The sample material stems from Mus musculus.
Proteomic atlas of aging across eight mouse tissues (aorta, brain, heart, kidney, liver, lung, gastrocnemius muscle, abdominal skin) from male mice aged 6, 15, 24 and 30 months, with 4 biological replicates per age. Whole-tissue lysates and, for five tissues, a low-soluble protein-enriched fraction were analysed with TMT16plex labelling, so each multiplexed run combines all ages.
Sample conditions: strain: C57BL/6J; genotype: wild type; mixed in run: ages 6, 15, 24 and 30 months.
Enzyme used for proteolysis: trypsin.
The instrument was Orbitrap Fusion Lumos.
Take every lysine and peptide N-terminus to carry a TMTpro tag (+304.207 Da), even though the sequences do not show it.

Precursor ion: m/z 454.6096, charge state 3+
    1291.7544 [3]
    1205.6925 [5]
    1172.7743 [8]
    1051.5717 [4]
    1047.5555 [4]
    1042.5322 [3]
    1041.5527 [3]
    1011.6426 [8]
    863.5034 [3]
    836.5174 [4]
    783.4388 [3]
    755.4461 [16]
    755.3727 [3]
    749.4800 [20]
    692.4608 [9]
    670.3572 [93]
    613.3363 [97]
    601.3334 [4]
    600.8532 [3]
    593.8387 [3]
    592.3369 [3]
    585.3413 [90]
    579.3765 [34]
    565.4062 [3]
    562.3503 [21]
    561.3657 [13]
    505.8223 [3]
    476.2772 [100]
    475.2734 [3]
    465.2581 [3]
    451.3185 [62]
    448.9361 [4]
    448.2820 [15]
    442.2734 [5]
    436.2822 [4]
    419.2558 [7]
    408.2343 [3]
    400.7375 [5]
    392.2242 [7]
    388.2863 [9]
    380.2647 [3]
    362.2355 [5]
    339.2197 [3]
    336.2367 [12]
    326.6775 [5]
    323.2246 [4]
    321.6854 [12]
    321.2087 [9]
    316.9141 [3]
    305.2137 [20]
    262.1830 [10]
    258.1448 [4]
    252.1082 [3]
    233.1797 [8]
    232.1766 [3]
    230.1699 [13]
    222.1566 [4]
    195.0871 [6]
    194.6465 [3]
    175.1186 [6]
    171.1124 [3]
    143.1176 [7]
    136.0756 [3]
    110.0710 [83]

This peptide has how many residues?
8 residues in total.

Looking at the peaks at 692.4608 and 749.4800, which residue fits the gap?
A gap of 57.0192 fits glycine (G), residue mass 57.0215.

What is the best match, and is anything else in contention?
GGGHGLQK (prob. 99%)

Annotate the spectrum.
mz,ion
451.3185,y1
579.3765,y2
692.4608,y3
749.4800,y4
362.2355,b1
419.2558,b2
476.2772,b3
613.3363,b4
670.3572,b5
783.4388,b6
392.2242,b6²⁺
561.3657,y2-H2O
562.3503,y2-NH3
326.6775,b5-H2O²⁺
448.2820,a3
585.3413,a4
755.4461,a6
448.9361,precursor-NH3³⁺
143.1176,int GL-CO
171.1124,int GL
195.0871,int GH
252.1082,int GGH
110.0710,imm. H
305.2137,tag ion

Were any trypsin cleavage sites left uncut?
Zero.

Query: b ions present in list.
b1, b2, b3, b4, b5 and b6.

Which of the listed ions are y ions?
y1, y2, y3 and y4.